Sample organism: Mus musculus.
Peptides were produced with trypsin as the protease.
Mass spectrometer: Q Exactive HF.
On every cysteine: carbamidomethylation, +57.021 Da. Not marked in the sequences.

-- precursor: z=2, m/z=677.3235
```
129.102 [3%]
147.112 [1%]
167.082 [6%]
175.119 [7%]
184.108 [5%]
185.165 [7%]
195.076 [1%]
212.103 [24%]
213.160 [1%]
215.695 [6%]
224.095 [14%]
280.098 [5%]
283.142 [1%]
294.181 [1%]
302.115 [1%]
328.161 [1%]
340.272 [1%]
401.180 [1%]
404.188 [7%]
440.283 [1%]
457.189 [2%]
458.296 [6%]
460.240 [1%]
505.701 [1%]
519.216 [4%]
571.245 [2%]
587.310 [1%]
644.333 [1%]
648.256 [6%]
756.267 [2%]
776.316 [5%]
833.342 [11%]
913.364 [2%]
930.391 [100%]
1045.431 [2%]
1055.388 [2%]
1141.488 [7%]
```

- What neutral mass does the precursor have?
  Evaluating 2 × (m/z − 1.00728) gives 1352.632 Da.

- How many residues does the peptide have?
  12 residues in total.

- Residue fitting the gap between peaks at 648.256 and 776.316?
  The difference is 128.060, which corresponds to glutamine (Q), residue mass 128.059.

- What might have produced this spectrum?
    LVPNPGQEDNDR (99%)

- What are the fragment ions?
  - 175.12: y1 +R
- 404.19: y3 +ND
- 519.22: y4 +D
- 648.26: y5 +E
- 776.32: y6 +Q
- 833.34: y7 +G
- 930.39: y8 +P
- 1141.49: y10 +PN
- 571.25: y10^2
- 213.16: b2 +LV
- 913.36: y8-NH3
- 457.19: y8-NH3^2
- 185.17: a2
- 184.11: int. PN-CO
- 212.10: int. PN
- 283.14: int. PGQ

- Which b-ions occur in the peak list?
  b2.